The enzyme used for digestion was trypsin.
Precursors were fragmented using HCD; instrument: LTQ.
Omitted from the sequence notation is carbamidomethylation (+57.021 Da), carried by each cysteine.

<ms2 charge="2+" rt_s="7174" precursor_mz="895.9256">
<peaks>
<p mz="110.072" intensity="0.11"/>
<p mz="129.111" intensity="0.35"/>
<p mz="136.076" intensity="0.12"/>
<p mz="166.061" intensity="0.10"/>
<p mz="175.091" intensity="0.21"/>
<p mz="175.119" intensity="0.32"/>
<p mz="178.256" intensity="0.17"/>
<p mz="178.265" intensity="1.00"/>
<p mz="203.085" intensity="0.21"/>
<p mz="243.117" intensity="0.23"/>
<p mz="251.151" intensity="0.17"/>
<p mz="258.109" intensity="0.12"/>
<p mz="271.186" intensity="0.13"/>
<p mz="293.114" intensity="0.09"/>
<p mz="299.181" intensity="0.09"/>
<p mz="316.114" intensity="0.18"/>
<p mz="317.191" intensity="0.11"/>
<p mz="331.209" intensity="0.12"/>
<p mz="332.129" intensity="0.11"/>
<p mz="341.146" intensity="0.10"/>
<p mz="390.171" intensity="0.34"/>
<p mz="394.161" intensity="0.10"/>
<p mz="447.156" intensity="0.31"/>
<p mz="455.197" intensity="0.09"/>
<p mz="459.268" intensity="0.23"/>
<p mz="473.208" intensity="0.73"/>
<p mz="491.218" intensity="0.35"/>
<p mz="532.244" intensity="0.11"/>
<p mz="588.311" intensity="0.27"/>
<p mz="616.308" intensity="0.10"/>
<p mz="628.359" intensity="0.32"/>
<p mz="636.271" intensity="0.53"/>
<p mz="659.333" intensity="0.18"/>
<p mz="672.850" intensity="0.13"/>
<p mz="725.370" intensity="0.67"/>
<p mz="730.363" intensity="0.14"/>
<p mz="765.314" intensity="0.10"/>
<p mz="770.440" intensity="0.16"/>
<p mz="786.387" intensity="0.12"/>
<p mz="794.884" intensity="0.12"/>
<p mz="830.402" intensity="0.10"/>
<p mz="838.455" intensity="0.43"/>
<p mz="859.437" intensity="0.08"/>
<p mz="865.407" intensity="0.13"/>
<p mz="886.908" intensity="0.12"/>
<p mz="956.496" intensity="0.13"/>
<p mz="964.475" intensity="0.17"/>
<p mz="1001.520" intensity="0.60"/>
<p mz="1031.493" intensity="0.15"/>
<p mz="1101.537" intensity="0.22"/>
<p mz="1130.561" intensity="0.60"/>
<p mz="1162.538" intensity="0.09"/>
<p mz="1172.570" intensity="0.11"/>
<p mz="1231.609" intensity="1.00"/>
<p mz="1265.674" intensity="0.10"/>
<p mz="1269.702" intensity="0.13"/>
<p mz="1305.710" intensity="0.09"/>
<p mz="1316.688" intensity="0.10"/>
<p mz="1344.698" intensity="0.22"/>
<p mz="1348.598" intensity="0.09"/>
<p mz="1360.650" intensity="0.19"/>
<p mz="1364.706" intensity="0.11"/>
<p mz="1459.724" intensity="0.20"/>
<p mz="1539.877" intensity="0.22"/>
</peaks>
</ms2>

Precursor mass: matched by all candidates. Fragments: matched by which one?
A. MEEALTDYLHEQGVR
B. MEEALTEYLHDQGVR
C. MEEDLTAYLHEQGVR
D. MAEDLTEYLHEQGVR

Choice D, MAEDLTEYLHEQGVR. b and y ion matches: 8 for A, 4 for B, 8 for C and 19 for D.

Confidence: 0.99
Identified fragments: [(110.072, "imm(H)"), (136.076, "imm(Y)"), (175.091, "a2"), (175.119, "y1"), (203.085, "b2"), (251.151, "LH internal"), (258.109, "EQ internal"), (293.114, "EY internal"), (316.114, "AED internal"), (331.209, "y3"), (332.129, "b3"), (394.161, "TEY internal"), (447.156, "b4"), (459.268, "y4"), (588.311, "y5"), (616.308, "y10++"), (672.850, "y11++"), (725.370, "y6"), (730.363, "y12++"), (794.884, "y13++"), (830.402, "y14++"), (838.455, "y7"), (1001.520, "y8"), (1130.561, "y9"), (1231.609, "y10"), (1344.698, "y11"), (1459.724, "y12")]